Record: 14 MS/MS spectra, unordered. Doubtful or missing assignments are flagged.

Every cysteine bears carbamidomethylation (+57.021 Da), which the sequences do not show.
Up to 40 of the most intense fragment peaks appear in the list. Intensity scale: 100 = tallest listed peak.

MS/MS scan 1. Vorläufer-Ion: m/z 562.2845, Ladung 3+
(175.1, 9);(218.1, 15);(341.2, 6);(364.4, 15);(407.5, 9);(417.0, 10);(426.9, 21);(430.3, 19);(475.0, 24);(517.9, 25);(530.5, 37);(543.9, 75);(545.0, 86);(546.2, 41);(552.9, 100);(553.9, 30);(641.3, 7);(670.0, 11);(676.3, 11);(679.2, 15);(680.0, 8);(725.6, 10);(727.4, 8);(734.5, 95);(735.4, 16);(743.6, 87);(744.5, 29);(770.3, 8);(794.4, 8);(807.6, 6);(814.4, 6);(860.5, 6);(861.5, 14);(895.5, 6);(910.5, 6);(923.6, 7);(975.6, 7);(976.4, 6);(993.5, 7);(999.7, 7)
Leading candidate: AKEEEVSVHESLEAK
Probability: 0.95
Next best: -
Mods: none | Chemical formula: C71H117N19O28 | Measured neutral mass: 1683.832 Da
Peak assignments: {"218.1": "y2", "676.3": "y6", "407.5": "y7^2+", "999.7": "y9", "679.2": "y12^2+", "743.6": "y13^2+", "807.6": "y14^2+", "734.5": "b13^2+", "770.3": "b14^2+", "895.5": "y8-NH3", "725.6": "b13-H2O^2+", "430.3": "a4", "670.0": "b12^2+ or y12-H2O^2+"}

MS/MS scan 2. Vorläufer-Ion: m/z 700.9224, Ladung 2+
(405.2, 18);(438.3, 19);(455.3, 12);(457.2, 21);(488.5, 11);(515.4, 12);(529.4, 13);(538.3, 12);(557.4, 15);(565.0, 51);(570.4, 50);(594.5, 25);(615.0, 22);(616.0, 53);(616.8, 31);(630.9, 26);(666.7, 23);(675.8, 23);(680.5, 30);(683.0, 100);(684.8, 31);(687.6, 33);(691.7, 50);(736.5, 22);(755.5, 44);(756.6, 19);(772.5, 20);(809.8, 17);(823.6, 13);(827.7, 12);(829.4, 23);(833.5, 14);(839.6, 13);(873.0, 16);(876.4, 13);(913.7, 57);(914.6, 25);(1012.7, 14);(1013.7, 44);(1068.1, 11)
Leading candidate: KLFVSAGKPINAR
Probability: 0.45
Next best: -
Measured neutral mass: 1399.830 Da
Peak assignments: {"570.4": "y5", "755.5": "y7", "913.7": "y9", "457.2": "y9^2+", "1012.7": "y10", "488.5": "b4", "455.3": "y4-H2O", "557.4": "b5-H2O", "691.7": "parent-H2O^2+", "756.6": "y7 M+1", "914.6": "y9 M+1"}

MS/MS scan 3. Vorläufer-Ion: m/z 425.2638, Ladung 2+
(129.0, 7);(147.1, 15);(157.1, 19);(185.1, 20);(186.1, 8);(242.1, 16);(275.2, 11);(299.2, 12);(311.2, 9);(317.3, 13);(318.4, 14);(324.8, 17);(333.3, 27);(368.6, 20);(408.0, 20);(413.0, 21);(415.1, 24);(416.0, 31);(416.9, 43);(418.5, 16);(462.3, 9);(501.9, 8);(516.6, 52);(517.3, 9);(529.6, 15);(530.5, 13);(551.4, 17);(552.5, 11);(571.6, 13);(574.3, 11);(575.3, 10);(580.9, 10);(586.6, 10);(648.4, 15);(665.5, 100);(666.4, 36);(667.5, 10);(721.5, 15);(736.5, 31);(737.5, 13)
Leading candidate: LANYLKK
Probability: 0.90
Next best: -
Mods: none | Chemical formula: C40H68N10O10 | Measured neutral mass: 848.513 Da
Peak assignments: {"147.1": "y1", "275.2": "y2", "551.4": "y4", "665.5": "y5", "333.3": "y5^2+", "736.5": "y6", "185.1": "b2", "299.2": "b3", "462.3": "b4", "129.0": "y1-H2O", "157.1": "a2", "416.0": "parent-H2O^2+", "666.4": "y5 M+1", "737.5": "y6 M+1"}

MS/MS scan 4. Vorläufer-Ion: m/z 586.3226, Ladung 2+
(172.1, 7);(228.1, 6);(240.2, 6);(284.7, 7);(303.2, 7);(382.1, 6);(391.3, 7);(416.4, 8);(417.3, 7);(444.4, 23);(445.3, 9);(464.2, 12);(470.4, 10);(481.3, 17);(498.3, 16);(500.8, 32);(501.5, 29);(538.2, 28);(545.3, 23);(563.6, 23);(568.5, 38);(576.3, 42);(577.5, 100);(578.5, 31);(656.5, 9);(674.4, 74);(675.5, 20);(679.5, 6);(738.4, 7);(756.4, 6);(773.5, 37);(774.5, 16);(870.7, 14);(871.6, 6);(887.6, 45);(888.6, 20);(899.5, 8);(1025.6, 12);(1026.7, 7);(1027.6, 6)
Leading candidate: GNINVEELRK
Probability: 0.98
Next best: -
Mods: none | Chemical formula: C49H86N16O17 | Measured neutral mass: 1170.631 Da
Peak assignments: {"303.2": "y2", "416.4": "y3", "545.3": "y4", "674.4": "y5", "773.5": "y6", "887.6": "y7", "444.4": "y7^2+", "500.8": "y8^2+", "172.1": "b2", "498.3": "b5", "1025.6": "b9", "656.5": "y5-H2O", "382.1": "b4-NH3", "481.3": "b5-NH3", "738.4": "b7-H2O", "577.5": "parent-H2O^2+", "675.5": "y5 M+1", "774.5": "y6 M+1", "888.6": "y7 M+1", "1026.7": "b9 M+1"}

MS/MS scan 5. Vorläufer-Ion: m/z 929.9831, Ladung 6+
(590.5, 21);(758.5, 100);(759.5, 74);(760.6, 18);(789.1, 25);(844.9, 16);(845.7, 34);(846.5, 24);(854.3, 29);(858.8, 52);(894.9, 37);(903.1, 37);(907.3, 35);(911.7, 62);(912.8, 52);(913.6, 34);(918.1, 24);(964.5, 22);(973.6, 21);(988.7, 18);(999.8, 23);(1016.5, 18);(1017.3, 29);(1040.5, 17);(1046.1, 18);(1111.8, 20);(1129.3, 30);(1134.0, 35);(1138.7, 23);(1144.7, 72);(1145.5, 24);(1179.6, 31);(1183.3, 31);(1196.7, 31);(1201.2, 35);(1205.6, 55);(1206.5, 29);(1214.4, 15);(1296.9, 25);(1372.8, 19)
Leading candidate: unknown
Measured neutral mass: 5573.855 Da

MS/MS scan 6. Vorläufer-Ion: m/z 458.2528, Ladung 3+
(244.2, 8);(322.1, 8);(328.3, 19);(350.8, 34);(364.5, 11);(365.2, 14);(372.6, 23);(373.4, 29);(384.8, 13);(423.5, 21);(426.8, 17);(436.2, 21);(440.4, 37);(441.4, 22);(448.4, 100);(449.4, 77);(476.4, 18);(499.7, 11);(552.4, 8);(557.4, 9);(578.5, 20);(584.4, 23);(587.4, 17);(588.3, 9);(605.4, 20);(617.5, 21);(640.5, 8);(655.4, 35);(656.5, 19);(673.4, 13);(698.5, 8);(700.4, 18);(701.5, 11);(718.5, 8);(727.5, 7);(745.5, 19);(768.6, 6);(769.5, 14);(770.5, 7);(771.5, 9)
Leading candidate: KLDQVALETEAR
Probability: 0.85
Next best: -
Mods: none | Chemical formula: C58H101N17O21 | Measured neutral mass: 1371.737 Da
Peak assignments: {"476.4": "y4", "605.4": "y5", "718.5": "y6", "584.4": "b5", "655.4": "b6", "328.3": "b6^2+", "768.6": "b7", "384.8": "b7^2+", "587.4": "y5-H2O", "350.8": "y6-H2O^2+", "440.4": "b8-H2O^2+", "499.7": "b9^2+ or y9-H2O^2+", "588.3": "y5-H2O M+1", "656.5": "b6 M+1"}

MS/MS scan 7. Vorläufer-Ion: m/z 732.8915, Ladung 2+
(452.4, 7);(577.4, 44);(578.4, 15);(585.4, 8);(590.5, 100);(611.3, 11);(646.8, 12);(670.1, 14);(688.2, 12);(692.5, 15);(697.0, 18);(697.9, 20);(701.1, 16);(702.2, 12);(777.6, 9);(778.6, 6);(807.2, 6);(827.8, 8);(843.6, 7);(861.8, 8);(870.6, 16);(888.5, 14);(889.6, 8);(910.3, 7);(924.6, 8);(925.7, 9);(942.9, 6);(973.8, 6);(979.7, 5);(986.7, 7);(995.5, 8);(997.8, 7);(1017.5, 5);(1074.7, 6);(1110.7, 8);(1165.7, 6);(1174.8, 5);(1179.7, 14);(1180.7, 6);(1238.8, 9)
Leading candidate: LLGADAM[Oxidation]SIPGLYK
Probability: 0.90
Next best: -
Mods: oxidation on M7 | Chemical formula: C66H109N15O20S | Measured neutral mass: 1463.768 Da
Peak assignments: {"577.4": "y5", "777.6": "y7", "924.6": "y8", "995.5": "y9", "1110.7": "y10", "1238.8": "y12", "688.2": "b7", "888.5": "b9", "452.4": "b5-H2O", "870.6": "b9-H2O", "578.4": "y5 M+1", "889.6": "b9 M+1"}

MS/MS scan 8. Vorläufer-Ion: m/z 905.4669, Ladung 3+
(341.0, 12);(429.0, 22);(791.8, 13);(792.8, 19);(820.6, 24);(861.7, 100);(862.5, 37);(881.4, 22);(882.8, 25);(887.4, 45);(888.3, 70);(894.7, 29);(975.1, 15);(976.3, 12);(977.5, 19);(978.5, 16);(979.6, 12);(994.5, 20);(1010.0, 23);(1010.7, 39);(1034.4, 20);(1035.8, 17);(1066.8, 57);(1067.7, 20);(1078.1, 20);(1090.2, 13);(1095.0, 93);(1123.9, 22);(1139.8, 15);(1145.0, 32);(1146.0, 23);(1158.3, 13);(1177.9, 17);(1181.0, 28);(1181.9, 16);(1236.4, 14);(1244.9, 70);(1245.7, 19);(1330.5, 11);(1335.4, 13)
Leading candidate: unassigned
Measured neutral mass: 2713.379 Da

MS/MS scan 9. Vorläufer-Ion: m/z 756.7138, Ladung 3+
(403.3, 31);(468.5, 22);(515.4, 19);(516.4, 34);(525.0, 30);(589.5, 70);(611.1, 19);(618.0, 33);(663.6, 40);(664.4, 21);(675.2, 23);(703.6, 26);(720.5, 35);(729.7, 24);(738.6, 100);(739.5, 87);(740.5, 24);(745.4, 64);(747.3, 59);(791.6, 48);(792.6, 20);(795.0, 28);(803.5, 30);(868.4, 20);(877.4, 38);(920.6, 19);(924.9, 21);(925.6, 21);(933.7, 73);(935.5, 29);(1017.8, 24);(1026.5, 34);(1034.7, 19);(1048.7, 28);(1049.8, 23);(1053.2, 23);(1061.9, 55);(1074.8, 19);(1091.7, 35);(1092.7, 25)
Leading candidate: no reliable match
Measured neutral mass: 2267.120 Da

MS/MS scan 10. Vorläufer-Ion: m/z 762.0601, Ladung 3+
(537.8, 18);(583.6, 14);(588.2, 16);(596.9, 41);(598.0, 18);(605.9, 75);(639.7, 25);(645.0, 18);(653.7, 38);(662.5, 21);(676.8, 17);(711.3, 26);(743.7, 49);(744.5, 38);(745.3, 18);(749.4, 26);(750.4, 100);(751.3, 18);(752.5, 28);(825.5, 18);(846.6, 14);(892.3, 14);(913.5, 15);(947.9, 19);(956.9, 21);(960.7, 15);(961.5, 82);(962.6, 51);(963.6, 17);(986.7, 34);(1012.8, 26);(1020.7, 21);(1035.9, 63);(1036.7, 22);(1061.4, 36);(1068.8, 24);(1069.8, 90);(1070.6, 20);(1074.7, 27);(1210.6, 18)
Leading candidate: TLQWQSMSVGGPVNLAEELPK
Probability: 0.65
Next best: -
Measured neutral mass: 2283.158 Da
Peak assignments: {"913.5": "y8", "1012.8": "y9", "1035.9": "y19^2+", "744.5": "b6", "588.2": "b11^2+", "743.7": "b14^2+", "1069.8": "b20^2+", "745.3": "b6 M+1"}

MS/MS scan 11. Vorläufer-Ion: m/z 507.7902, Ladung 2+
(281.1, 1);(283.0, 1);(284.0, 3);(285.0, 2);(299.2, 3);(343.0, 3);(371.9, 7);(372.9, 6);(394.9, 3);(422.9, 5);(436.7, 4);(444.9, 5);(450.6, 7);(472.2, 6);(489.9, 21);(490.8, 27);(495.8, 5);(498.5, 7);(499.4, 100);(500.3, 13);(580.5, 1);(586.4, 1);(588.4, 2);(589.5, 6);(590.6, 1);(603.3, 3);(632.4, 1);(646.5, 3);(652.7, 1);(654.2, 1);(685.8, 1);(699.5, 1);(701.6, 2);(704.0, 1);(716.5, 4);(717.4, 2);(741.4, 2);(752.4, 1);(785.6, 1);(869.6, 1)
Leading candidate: unknown
Measured neutral mass: 1013.566 Da

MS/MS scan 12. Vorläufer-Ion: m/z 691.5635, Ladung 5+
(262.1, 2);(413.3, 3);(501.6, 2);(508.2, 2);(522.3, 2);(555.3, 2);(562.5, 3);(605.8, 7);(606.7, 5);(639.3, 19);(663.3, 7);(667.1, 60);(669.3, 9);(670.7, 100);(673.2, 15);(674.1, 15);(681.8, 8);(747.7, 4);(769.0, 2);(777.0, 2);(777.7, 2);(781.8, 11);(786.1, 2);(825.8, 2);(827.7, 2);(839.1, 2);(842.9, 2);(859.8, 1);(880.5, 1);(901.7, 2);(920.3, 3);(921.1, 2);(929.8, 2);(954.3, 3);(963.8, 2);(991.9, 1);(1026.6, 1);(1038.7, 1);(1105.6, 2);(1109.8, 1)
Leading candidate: not identified
Measured neutral mass: 3452.781 Da

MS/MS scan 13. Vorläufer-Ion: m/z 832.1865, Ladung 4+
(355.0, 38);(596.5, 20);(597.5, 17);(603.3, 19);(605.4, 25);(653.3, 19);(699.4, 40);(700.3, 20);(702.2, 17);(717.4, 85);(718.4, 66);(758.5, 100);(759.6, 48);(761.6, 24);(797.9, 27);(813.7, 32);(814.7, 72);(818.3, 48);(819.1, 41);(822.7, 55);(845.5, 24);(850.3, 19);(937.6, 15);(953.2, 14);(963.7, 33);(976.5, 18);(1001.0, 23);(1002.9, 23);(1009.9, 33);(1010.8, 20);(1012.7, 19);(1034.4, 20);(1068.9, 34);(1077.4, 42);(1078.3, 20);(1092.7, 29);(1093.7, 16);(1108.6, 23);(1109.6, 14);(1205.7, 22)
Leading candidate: IITHPNFNGNTLDNDIM[Oxidation]LIKLSSPATLNSR
Probability: 0.90
Next best: -
Mods: oxidation on M17 | Chemical formula: C144H237N41O47S | Measured neutral mass: 3324.717 Da
Peak assignments: {"758.5": "y7", "845.5": "y8", "1002.9": "y18^2+", "937.6": "b8", "1108.6": "b10", "605.4": "b11^2+", "1077.4": "b19^2+", "976.5": "b9-H2O", "759.6": "y7 M+1"}

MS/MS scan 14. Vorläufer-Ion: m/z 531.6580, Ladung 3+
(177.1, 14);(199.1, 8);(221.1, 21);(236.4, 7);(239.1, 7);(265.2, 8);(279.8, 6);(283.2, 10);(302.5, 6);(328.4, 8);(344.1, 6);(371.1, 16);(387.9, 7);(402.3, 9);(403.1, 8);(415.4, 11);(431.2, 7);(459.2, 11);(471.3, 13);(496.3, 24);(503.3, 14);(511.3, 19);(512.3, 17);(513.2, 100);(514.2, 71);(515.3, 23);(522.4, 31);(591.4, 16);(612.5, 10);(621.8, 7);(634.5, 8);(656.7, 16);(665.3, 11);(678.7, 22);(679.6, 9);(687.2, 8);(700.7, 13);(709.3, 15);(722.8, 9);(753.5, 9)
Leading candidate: no peptide assigned
Measured neutral mass: 1591.952 Da

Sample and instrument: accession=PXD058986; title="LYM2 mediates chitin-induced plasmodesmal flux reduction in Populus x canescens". Organism(s): Populus tremula x Populus alba. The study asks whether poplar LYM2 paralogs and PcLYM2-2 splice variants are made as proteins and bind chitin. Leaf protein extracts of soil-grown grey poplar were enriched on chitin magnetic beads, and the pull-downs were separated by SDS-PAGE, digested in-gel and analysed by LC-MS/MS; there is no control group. Proteins were digested with trypsin. Tandem mass spectra were obtained on LTQ Orbitrap Velos. Expect fragment mass errors of up to 0.5 m/z.